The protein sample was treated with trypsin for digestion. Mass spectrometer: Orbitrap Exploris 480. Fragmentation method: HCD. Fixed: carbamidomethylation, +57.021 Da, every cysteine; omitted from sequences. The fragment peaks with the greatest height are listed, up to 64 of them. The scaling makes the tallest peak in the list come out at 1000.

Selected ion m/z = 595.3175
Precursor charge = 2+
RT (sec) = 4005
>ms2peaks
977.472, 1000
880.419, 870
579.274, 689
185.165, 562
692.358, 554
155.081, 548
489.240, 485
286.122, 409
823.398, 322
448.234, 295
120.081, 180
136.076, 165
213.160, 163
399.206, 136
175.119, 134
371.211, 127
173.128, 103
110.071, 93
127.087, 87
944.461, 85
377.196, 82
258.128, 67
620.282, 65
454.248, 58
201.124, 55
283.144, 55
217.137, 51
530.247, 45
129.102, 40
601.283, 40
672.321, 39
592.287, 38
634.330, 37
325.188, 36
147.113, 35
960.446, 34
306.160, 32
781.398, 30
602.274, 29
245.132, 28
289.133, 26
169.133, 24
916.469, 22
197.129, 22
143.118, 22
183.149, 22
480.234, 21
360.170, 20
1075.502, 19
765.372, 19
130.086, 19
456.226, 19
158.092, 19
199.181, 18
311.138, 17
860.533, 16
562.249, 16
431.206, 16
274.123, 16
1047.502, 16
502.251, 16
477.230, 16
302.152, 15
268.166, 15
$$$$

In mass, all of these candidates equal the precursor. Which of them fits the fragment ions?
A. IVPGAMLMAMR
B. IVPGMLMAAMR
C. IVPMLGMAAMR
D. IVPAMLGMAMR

The answer is B, IVPGMLMAAMR.

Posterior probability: 99%
Marked peaks:
127.09	internal PG-CO
155.08	internal PG
158.09	y1-NH3
169.13	internal VP-CO
175.12	y1
185.17	a2
197.13	internal VP
213.16	b2
217.14	internal ML-CO
245.13	internal ML
274.12	internal MAA
286.12	internal PGM
289.13	y2-NH3
302.15	internal GML
306.16	y2
360.17	y3-NH3
377.20	y3
399.21	internal PGML
431.21	y4-NH3
448.23	y4
489.24	y9^2
530.25	internal PGMLM
562.25	y5-NH3
579.27	y5
601.28	internal PGMLMA
692.36	y6
823.40	y7
880.42	y8
960.45	y9-NH3
977.47	y9